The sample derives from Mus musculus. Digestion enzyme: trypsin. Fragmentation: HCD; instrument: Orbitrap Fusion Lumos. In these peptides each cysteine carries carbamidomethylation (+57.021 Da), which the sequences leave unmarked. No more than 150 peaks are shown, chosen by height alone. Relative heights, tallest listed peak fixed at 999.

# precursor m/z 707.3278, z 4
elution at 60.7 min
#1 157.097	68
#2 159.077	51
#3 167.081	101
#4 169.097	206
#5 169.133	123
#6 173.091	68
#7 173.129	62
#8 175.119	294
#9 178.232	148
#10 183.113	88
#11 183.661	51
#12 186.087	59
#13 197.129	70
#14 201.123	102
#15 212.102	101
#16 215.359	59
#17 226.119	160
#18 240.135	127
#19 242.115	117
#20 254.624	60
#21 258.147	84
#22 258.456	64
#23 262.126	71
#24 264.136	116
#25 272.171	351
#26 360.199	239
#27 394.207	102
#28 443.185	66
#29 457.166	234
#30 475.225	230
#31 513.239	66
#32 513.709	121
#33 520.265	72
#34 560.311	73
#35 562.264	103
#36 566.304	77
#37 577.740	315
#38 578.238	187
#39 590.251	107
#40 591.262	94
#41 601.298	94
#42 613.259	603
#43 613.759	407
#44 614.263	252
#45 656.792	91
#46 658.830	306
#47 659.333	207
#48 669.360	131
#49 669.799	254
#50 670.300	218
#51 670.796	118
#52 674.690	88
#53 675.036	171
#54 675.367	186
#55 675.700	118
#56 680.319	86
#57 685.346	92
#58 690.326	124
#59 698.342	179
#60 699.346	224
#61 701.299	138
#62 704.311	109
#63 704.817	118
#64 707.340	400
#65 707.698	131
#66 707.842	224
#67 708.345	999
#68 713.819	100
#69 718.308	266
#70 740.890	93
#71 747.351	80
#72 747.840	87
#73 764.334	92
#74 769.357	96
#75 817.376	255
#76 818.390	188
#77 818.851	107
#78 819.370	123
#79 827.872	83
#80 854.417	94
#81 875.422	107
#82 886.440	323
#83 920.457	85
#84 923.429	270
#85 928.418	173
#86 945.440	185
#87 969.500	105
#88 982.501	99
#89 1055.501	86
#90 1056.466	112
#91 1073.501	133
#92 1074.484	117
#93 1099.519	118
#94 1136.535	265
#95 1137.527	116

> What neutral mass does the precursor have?
2825.282 Da, i.e. (m/z − 1.00728) × 4.

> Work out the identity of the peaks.
613.259 = b10++ | 613.759 = b10++ M+1 | 577.740 = b9++ | 175.119 = y1 | 718.308 = y6 | 817.376 = y7 | 669.799 = b11++ | 614.263 = b10++ M+2 | 360.199 = y3 | 457.166 = b7++ | 475.225 = y4 | 670.300 = b11++ M+1 | 578.238 = b9++ M+1 | 945.440 = y8 | 928.418 = y8-NH3 | 701.299 = y6-NH3 | 1073.501 = y9 | 819.370 = b14-NH3++ | 513.709 = b8++ | 670.796 = b11++ M+2 | 704.817 = b12-H2O++ M+1 | 1056.466 = y9-NH3 | 704.311 = b12-H2O++ | 590.251 = y5 | 818.851 = b14-H2O++ | 1055.501 = y9-H2O | 827.872 = b14++

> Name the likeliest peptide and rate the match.
  HCAYEHDIQALSTQVQQVQDDGQR (prob. 0.99)

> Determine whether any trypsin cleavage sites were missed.
None present.

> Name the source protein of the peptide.
Spectrin beta chain (Sptbn2, Q68FG2), residues 1842 to 1865.

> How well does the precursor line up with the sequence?
Taking 707.3270 as the calculated m/z, the error equals +1.2 ppm.

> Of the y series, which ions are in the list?
y1, y3, y4, y5, y6, y7, y8 and y9.